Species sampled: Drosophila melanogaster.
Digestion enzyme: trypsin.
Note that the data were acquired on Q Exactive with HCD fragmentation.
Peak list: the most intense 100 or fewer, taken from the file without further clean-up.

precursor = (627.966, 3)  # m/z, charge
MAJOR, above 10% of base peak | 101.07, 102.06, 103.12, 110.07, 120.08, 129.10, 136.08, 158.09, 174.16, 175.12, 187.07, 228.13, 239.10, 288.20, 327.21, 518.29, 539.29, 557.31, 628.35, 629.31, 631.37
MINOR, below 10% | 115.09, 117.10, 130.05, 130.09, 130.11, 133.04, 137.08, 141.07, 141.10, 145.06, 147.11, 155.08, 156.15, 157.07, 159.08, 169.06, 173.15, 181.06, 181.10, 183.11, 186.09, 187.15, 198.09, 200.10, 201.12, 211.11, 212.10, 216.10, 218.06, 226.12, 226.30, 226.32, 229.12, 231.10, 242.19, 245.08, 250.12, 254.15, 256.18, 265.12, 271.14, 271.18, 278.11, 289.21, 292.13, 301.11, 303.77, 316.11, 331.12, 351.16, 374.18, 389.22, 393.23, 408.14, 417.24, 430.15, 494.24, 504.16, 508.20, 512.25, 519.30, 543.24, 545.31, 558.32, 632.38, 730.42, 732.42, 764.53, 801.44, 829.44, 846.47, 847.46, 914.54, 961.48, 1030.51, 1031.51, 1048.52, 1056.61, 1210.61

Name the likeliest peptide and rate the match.
#1 INADEYQSDNTLTELR (99%)

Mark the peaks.
imm(Q) at 101.07, imm(E) at 102.06, imm(Y) at 136.08, imm(Y)+i at 137.08, y1-NH3 at 158.09, y1 at 175.12, b2-NH3 at 211.11, b2 at 228.13, a3 at 271.18, y2 at 288.20, y2+i at 289.21, internal NAD at 301.11, internal ADE at 316.11, internal QSD at 331.12, internal DEY at 408.14, y3 at 417.24, internal NADE at 430.15, internal EYQS at 508.20, y4 at 518.29, y4+i at 519.30, b5 at 543.24, y5 at 631.37, y5+i at 632.38, y6 at 732.42, y7-NH3 at 829.44, y7 at 846.47, y8 at 961.48, y9-H2O at 1030.51, y9-NH3 at 1031.51, y9 at 1048.52

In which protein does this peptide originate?
Acireductone dioxygenase (Adi1, Q6AWN0), residues 42 to 57 (other genes whose proteins hold it: 1).

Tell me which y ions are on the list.
y1, y2, y3, y4, y5, y6, y7, y8 and y9.